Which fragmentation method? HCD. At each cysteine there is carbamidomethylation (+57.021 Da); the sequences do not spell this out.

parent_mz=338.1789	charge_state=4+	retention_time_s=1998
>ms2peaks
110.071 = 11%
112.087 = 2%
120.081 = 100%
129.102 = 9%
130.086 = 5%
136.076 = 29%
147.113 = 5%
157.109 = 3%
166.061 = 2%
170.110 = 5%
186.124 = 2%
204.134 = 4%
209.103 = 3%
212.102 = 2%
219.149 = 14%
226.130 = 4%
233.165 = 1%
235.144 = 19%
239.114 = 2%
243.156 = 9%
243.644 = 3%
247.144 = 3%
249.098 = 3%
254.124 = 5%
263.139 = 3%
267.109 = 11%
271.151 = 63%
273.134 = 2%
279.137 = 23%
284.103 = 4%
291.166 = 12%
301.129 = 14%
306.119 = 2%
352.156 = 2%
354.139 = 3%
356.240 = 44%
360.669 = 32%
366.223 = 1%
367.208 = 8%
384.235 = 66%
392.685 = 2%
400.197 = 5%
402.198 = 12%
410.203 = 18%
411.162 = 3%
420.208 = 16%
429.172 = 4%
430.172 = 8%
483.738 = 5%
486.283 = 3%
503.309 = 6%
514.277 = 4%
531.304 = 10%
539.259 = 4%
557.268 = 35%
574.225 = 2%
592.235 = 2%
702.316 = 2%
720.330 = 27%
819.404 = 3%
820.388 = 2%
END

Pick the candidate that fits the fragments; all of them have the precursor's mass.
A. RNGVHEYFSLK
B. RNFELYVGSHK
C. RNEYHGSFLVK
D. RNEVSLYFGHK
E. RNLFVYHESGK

E (RNLFVYHESGK). Matched b and y ions: 2 for A, 2 for B, 3 for C, 3 for D and 14 for E.

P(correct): 0.99
Annotation: 147.113 (y1) | 204.134 (y2) | 291.166 (y3) | 420.208 (y4) | 557.268 (y5) | 279.137 (y5++) | 720.330 (y6) | 360.669 (y6++) | 819.404 (y7) | 410.203 (y7++) | 483.738 (y8++) | 271.151 (b2) | 384.235 (b3) | 531.304 (b4) | 129.102 (y1-H2O) | 130.086 (y1-NH3) | 186.124 (y2-H2O) | 402.198 (y4-H2O) | 539.259 (y5-H2O) | 702.316 (y6-H2O) | 352.156 (y6-NH3++) | 254.124 (b2-NH3) | 366.223 (b3-H2O) | 367.208 (b3-NH3) | 514.277 (b4-NH3) | 243.156 (a2) | 356.240 (a3) | 503.309 (a4) | 219.149 (internal FV-CO) | 235.144 (internal VY-CO) | 239.114 (internal HE-CO) | 247.144 (internal FV) | 249.098 (internal HE-H2O) | 263.139 (internal VY) | 267.109 (internal HE) | 273.134 (internal YH-CO) | 301.129 (internal YH) | 354.139 (internal HES) | 400.197 (internal VYH) | 411.162 (internal HESG) | 430.172 (internal YHE) | 110.071 (H immonium) | 112.087 (R-NH3 immonium) | 120.081 (F immonium) | 136.076 (Y immonium)